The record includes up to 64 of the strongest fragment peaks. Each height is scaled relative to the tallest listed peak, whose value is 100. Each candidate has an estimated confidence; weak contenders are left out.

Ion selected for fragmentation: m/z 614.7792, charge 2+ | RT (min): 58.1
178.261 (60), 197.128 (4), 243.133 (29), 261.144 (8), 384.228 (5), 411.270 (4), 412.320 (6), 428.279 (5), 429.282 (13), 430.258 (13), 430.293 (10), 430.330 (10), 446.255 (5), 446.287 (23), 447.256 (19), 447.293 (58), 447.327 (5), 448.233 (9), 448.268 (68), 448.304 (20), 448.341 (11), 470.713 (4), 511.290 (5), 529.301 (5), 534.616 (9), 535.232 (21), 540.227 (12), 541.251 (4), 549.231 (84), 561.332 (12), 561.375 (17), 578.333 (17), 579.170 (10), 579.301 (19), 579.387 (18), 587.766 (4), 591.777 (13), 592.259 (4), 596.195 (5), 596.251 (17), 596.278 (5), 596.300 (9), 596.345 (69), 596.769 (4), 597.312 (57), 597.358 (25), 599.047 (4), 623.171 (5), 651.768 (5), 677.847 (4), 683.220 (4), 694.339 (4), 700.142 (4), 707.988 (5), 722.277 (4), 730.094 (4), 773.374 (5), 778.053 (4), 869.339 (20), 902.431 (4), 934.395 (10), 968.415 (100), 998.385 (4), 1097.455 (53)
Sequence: YYEHEFVEL - 99%
Elemental formula: C59H77N11O18
Calculated mass: 1227.5448 Da
Precursor mass error: -0.8 ppm
Matched intensity: 30%
Backbone bonds with an ion: 6 of 8
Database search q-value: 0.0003
Stretches of unproven order: H4-E5
Fragment ions:
mz,ion
243.133,y2-H2O
261.144,y2
540.227,b8-H2O 2+
549.231,b8 2+
722.277,b5
773.374,y6
869.339,b6
902.431,y7
968.415,b7
1097.455,b8

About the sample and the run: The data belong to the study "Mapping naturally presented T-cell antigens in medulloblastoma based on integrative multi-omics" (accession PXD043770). The sample analysed here came from Homo sapiens. No protease digestion was performed before the peptides were measured. Note that the data were acquired on Orbitrap Fusion Lumos with CID fragmentation.